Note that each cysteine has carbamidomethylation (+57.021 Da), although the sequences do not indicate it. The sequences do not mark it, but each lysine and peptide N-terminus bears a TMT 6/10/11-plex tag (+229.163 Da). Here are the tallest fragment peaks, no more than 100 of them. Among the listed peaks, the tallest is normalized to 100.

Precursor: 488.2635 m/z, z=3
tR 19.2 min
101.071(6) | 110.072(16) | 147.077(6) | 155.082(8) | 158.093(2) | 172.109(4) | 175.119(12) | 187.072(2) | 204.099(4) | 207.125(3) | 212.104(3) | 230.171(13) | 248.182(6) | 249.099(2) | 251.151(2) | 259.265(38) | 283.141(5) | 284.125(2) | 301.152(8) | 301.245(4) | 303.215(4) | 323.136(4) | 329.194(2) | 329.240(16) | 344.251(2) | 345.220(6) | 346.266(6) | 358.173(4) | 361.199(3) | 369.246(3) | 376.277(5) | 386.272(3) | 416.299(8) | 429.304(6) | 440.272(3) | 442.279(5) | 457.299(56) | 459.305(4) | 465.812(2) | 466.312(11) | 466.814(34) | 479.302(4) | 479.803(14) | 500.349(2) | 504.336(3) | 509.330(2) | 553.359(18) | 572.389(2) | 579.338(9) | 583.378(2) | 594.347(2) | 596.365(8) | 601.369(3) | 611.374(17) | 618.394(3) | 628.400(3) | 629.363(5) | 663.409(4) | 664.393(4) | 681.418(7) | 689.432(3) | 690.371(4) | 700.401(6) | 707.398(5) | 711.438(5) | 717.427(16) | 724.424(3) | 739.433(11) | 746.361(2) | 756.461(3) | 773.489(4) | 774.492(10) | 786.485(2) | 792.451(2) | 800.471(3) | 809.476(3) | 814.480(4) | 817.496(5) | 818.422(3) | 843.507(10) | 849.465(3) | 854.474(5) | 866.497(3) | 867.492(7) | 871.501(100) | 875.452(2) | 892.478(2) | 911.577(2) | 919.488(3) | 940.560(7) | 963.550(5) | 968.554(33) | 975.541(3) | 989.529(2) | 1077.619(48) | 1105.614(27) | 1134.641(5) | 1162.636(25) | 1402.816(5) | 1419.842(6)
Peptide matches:
1. RPYAPGPHGPGQ (99%)
PTMs: only the fixed ones; Theoretical neutral mass: 1461.7680 Da; Matched intensity: 44%; Protein: Small ribosomal subunit protein uS4 (rpsD, P21466); Protein positions: 29-40; Taxon: Bacillus subtilis; Termini: one end was not made by the enzyme; Order not shown by the fragments: P2-A4
Peak assignments:
imm(Q): 101.071
imm(H): 110.072
y(1)+: 147.077
y(2)-NH3+: 187.072
y(2)+: 204.099
GPG internal: 212.104
intact tag: 230.171
y(3)-H2O+: 283.141
y(3)-NH3+: 284.125
y(3)+: 301.152
y(4)+: 358.173
b(1)+: 386.272
a(3)+: 618.394
b(3)-NH3+: 629.363
a(4)+: 689.432
b(4)-NH3+: 700.401
b(4)+: 717.427
y(8)+: 746.361
a(5)+: 786.485
b(5)+: 814.480
a(6)+: 843.507
b(6)-NH3+: 854.474
b(6)+: 871.501
a(7)+: 940.560
b(7)+: 968.554
a(8)+: 1077.619
b(8)+: 1105.614
a(9)+: 1134.641
b(9)+: 1162.636

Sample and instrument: The sample was sourced from Bacillus subtilis PY79. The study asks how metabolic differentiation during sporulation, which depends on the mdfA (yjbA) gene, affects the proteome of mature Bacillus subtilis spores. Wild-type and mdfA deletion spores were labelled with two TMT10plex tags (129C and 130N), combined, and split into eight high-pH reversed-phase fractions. Recorded for this sample: strain: PY79; material: mature spores; extract: high pH reversed-phase peptide fraction; fraction: 4. Digest: trypsin. Tandem mass spectra were obtained on Orbitrap Fusion.